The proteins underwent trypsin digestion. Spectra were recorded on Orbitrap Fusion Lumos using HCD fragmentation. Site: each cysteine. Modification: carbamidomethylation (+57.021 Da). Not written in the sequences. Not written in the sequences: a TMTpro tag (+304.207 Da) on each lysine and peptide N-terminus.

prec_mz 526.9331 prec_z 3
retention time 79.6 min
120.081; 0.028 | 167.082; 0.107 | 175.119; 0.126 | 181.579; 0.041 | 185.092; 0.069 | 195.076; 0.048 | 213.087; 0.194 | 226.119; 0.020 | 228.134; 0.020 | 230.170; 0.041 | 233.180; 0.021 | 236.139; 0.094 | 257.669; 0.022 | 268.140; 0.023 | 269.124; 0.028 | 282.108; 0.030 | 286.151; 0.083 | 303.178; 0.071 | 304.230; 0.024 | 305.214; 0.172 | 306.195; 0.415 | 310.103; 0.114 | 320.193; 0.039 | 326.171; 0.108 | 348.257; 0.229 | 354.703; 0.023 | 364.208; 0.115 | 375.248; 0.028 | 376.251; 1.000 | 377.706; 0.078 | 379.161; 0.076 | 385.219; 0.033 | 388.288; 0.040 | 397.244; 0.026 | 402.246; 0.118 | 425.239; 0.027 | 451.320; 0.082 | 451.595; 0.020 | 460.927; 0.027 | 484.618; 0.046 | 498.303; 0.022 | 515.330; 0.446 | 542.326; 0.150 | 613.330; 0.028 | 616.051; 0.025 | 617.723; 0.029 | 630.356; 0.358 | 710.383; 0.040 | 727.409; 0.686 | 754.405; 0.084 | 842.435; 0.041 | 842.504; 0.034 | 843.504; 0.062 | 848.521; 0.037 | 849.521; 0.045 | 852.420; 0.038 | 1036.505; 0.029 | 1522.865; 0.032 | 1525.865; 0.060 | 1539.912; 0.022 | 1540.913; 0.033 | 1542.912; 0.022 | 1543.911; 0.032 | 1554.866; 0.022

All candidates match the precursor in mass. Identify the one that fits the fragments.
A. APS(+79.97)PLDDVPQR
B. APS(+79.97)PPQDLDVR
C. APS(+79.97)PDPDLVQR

Which one? C, APS(+79.97)PDPDLVQR.

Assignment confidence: 99%
Assigned peaks: 175.12 = y1 +R; 303.18 = y2 +Q; 402.25 = y3 +V; 515.33 = y4 +L; 630.36 = y5 +D; 727.41 = y6 +P; 364.21 = y6++; 842.44 = y7 +D; 376.25 = b1 +A; 286.15 = y2-NH3; 385.22 = y3-NH3; 498.30 = y4-NH3; 613.33 = y5-NH3; 710.38 = y6-NH3; 542.33 = b3-H3PO4; 754.41 = b5-H3PO4; 348.26 = a1; 185.09 = internal PD-CO; 213.09 = internal PD; 228.13 = internal VQ; 326.17 = internal PDL; 425.24 = internal PDLV; 305.21 = cleaved tag